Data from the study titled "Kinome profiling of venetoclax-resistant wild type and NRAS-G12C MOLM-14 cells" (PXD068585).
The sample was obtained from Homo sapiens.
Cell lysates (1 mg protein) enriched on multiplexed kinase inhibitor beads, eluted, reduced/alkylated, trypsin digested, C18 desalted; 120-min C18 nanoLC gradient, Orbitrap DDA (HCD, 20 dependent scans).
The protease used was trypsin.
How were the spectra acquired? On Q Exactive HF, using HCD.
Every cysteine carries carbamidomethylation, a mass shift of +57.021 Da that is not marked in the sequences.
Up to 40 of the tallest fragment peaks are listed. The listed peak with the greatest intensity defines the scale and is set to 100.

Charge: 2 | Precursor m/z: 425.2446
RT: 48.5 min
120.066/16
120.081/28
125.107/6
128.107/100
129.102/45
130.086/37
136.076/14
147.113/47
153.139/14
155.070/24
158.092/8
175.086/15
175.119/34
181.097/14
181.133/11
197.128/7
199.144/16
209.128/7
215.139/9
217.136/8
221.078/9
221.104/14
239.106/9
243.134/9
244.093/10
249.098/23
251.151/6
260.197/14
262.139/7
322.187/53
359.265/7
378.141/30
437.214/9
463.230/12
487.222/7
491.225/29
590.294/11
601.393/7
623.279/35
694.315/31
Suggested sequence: (pyro)-QHEIVLK
Chance of being right: 99%
Molecular formula: C39H64N10O11; Monoisotopic mass: 848.4756 Da; Precursor mass error: -1.1 ppm; Cleavages seen: 5 of 6; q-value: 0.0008; Protein's organism: Homo sapiens; Neutral mass: 848.475 Da; Residues whose order the peaks leave open: Q1-H2
Interpreted peaks:
ion	m/z
y1	147.113
y1-18	129.102
y1-17	130.086
b3	378.141
b4	491.225
b2	249.098
y2	260.197
a2	221.104
a4	463.230
b5	590.294
y5	601.393
y3	359.265